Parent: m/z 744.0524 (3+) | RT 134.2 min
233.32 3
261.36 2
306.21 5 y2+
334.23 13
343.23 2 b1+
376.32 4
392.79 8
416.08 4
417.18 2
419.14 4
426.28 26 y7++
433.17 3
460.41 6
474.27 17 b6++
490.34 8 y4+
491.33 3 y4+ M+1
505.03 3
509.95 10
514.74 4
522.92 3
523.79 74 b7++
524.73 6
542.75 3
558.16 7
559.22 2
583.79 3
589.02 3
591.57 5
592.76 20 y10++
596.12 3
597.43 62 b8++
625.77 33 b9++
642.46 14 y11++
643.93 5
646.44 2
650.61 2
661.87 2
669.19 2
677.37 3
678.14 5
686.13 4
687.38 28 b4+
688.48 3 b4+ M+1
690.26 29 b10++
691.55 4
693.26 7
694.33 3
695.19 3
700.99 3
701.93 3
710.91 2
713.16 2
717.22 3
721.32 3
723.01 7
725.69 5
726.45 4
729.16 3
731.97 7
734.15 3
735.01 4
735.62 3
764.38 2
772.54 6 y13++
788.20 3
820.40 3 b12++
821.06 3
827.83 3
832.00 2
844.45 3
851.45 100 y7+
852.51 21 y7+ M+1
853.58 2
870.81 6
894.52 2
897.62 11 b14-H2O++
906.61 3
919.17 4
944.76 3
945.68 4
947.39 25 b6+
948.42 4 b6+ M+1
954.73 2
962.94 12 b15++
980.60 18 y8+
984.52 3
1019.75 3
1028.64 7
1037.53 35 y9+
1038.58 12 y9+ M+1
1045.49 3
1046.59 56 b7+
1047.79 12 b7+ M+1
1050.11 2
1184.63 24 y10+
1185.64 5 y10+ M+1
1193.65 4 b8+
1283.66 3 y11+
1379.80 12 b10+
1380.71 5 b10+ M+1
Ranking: {"[TMT6plex]-ISQEPYVFGEPYTAIMR": "almost certain"}
PTMs: a TMT 6/10/11-plex tag on the N-terminus | Monoisotopic mass: 2229.1343 Da | Precursor mass error: +0.5 ppm | Matched intensity: 73% | Cleavages seen: 10 of 16 | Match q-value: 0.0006 | Source protein: Maltase (PAPYR_2976, A0ABQ8UVG1) | Protein positions: 597-613 | Neutral mass: 2229.135 Da | Order not fixed by the main ion series: S2-E4, P5-Y6, P11-Y12, A14-I15, M16-R17

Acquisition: Species sampled: Paratrimastix pyriformis. Recorded for this sample: material: cells; tmt channels: differential centrifugation subcellular fractions (LOPIT). enzyme=trypsin. Fragment spectra were generated by CID and measured on Orbitrap Fusion. Expect fragment mass errors of up to 0.5 m/z.